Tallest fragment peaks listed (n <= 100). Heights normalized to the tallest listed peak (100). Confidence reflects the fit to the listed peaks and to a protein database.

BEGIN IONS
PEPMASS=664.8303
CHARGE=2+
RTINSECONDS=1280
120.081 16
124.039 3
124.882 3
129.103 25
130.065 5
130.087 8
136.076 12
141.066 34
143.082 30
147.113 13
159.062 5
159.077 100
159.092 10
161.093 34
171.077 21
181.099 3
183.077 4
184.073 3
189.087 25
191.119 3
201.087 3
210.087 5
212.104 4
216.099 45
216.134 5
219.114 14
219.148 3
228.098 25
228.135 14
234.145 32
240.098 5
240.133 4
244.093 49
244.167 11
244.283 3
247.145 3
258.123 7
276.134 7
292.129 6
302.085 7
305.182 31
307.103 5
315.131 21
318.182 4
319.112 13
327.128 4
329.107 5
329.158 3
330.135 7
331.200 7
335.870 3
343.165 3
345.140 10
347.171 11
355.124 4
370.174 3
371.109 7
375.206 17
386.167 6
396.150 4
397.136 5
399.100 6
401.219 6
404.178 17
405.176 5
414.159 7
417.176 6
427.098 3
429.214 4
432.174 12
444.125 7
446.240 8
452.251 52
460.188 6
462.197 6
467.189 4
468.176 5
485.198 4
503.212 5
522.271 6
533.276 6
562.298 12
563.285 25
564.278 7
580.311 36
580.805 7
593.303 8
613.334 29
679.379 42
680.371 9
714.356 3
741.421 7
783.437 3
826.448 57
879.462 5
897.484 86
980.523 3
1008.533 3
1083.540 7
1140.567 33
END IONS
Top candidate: STGE(+57.02)AFVQFASK
How sure: highly likely
Elemental formula: C59H89N15O20 | Matched intensity: 75% | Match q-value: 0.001 | Protein: Heterogeneous nuclear ribonucleoprotein H3 (HNRNPH3, P31942) | Measured neutral mass: 1327.646 Da | Order not shown by the fragments: S1-T2
Peak annotations: 120.081: immonium F | 129.103: y1-H2O+ | 130.087: y1-NH3+ | 141.066: internal-TG-H2O | 147.113: y1+ | 159.077: internal-TG | 161.093: a2+ | 171.077: b2-H2O+ | 189.087: b2+ | 191.119: internal-AF-CO | 216.099: internal-GE(+57.02)-CO | 216.134: y2-H2O+ | 219.114: internal-AF | 219.148: internal-FV-CO | 228.098: b3-H2O+ | 228.135: internal-VQ | 234.145: y2+ | 244.093: internal-GE(+57.02) | 247.145: internal-FV | 276.134: internal-QF | 305.182: y3+ | 315.131: internal-GE(+57.02)A | 318.182: internal-AFV | 327.128: internal-TGE(+57.02)-H2O | 345.140: internal-TGE(+57.02) | 347.171: internal-QFA | 375.206: internal-FVQ | 404.178: a4+ | 405.176: internal-E(+57.02)AF | 414.159: b4-H2O+ | 432.174: b4+ | 446.240: internal-AFVQ | 452.251: y4+ | 462.197: internal-GE(+57.02)AF | 485.198: b5-H2O+ | 503.212: b5+ | 522.271: internal-FVQF | 533.276: y9-H2O++ | 562.298: y5-H2O+ | 563.285: y5-NH3+ | 580.311: y5+ | 679.379: y6+ | 826.448: y7+ | 897.484: y8+ | 1083.540: y9+ | 1140.567: y10+

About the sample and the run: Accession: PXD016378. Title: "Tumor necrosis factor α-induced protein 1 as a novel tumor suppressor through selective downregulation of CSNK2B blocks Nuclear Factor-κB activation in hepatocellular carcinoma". Sampled organism(s): Homo sapiens. Conditions of this sample: strain: MHCC97H; material: cells; genotype: overexpression of Myc-tagged TNFAIP1; treatment: anti-Myc co-immunoprecipitation; extract: anti-Myc pull-down, in-gel tryptic digest. Protein cleavage by trypsin. Which instrument and fragmentation? Q Exactive HF-X and HCD.